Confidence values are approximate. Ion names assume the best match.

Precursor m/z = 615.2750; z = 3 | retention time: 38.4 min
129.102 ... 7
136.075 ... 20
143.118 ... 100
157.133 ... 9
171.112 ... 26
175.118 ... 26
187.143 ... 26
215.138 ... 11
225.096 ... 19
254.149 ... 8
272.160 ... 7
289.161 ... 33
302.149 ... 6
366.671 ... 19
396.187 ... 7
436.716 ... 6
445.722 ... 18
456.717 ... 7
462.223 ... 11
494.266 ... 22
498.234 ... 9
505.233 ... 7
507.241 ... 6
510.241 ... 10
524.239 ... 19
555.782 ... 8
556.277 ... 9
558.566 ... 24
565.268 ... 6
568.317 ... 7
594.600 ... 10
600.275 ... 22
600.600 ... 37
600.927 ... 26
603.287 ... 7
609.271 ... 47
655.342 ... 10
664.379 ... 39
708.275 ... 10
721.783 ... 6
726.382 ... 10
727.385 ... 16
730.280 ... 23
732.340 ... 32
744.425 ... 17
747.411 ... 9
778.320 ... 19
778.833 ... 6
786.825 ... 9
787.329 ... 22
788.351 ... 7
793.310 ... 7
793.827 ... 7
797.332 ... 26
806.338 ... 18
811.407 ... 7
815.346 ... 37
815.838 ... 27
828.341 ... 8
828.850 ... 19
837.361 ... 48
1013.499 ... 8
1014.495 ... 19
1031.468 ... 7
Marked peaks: 136.075 = Imm-Y; 143.118 = a(2); 171.112 = b(2); 175.118 = y(1); 187.143 = internal IT-CO; 215.138 = internal IT; 254.149 = b(3)-H2O; 272.160 = b(3); 289.161 = y(2); 505.233 = y(4); 524.239 = b(10) 2+; 558.566 = y(14) 3+; 609.271 = prec-H2O 3+; 721.783 = y(12)-NH3 2+; 730.280 = y(12) 2+; 778.320 = b(14) 2+; 786.825 = y(13) 2+; 797.332 = y(6); 828.341 = y(14)-H2O 2+; 828.850 = y(14)-NH3 2+; 837.361 = y(14) 2+
Hits:
- GITISTAHVEYESENR + a calcium ion in place of two protons (+37.947 Da) (site open) (confidence 0.40)

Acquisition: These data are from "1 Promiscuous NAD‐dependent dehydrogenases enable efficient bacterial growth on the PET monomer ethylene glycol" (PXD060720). Sample origin: Paracoccus denitrificans SD1. Conditions of this sample: material: cells. Digested with trypsin. Tandem mass spectra were obtained on Orbitrap Exploris 480 by means of HCD fragmentation.